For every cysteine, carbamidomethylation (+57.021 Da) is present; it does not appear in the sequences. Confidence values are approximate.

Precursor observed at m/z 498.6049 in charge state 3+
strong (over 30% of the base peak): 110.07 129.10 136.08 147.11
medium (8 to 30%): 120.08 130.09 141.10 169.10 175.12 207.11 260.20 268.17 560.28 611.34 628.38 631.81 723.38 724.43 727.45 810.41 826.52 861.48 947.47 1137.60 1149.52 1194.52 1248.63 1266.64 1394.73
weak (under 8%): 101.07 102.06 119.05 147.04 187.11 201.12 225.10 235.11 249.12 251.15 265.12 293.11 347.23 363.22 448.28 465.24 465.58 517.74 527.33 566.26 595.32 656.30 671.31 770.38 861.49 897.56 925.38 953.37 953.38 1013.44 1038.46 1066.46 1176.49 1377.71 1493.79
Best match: VKEFEHIYTSIK 0.99
Chemical formula: C70H108N16O20; Bond coverage: 10 of 11; Precursor neutral mass: 1492.793 Da; Stretches of unproven order: F4-E5
Ions assigned: 147.11 is y1, 260.20 is y2, 347.23 is y3, 448.28 is y4, 611.34 is y5, 724.43 is y6, 861.48 is y7, 1137.60 is y9, 1266.64 is y10, 1394.73 is y11, 465.58 is y11+++, 770.38 is b6, 129.10 is y1-H2O, 130.09 is y1-NH3, 1248.63 is y10-H2O, 1377.71 is y11-NH3, 1493.79 is parent, 201.12 is int SI, 251.15 is int HI, 265.12 is int YT, 465.24 is int IYTS, 102.06 is E immonium, 110.07 is H immonium, 120.08 is F immonium, 136.08 is Y immonium

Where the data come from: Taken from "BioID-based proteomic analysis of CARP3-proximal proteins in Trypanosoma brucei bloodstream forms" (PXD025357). In terms of species, the sample is from Trypanosoma brucei. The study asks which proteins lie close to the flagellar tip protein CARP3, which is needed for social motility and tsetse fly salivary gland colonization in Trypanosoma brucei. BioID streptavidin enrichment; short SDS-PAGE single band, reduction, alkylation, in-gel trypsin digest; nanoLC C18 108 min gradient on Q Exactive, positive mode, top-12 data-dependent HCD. Protein cleavage by trypsin. The peptides were measured on Q Exactive. Charge deconvolution was applied to those fragments whose charge was readable.